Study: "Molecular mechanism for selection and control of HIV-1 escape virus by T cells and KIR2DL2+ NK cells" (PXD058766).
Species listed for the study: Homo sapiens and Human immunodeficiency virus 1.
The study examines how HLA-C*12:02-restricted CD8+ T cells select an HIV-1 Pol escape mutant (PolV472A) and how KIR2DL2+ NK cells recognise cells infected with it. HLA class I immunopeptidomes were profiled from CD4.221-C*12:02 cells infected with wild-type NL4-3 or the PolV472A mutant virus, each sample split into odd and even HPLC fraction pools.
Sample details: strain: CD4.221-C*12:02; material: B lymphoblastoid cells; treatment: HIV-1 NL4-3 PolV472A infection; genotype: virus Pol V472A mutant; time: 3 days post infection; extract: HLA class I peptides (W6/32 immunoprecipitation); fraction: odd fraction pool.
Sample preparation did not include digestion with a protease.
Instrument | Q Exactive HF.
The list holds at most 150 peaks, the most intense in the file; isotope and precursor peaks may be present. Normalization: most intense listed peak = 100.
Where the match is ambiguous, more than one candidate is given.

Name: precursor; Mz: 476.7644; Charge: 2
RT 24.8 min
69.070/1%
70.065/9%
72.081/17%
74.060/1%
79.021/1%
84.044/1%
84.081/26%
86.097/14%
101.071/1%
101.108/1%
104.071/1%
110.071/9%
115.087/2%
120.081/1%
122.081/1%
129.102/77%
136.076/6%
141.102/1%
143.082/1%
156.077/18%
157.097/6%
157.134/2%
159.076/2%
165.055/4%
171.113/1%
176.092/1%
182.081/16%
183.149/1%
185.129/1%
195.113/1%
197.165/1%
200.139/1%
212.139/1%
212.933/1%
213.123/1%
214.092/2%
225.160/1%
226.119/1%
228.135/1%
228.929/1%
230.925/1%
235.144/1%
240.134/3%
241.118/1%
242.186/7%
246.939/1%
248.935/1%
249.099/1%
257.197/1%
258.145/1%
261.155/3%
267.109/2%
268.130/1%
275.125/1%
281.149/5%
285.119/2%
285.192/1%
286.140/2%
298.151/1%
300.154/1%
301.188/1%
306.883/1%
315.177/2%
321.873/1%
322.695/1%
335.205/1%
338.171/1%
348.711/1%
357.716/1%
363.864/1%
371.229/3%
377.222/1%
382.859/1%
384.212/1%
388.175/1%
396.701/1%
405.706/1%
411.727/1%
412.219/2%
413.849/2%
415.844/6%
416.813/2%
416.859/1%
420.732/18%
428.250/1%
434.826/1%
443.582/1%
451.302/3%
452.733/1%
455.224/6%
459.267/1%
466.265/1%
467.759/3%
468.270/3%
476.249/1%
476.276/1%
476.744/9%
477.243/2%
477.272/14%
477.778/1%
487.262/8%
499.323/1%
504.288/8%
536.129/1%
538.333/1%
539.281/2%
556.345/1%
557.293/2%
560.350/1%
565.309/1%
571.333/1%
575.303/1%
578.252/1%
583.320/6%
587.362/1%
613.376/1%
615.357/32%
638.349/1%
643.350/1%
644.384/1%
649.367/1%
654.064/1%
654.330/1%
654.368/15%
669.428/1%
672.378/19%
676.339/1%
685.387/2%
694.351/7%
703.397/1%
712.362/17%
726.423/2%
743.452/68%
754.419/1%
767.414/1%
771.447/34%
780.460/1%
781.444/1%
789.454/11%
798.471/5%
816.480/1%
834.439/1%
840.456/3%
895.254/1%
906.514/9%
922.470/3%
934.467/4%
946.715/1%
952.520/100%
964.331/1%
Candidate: SARTAKGVY 0.98
Modifications: none; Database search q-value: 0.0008; Protein: KH domain-containing, RNA-binding, signal transduction-associated protein 3 (KHDRBS3, O75525); Residues: 330-338; Neutral mass: 951.514 Da; Order not fixed by the main ion series: S1-A2, T4-A5
Annotation:
  72.08 imm(V)
  74.06 imm(T)
  84.08 imm(K-NH3)
  101.11 imm(K)
  136.08 imm(Y)
  159.08 b2
  182.08 y1
  281.15 y2
  285.19 int(KGV)
  298.15 b3-NH3
  301.19 int(TAK)
  315.18 b3
  338.17 y3
  377.22 b8-H2O++
  459.27 a5
  466.27 y4
  467.76 precursor-H2O++
  487.26 b5
  587.36 a6
  615.36 b6
  638.35 y6
  644.38 a7
  654.37 b7-H2O
  672.38 b7
  743.45 a8
  754.42 b8-NH3
  771.45 b8
  952.52 precursor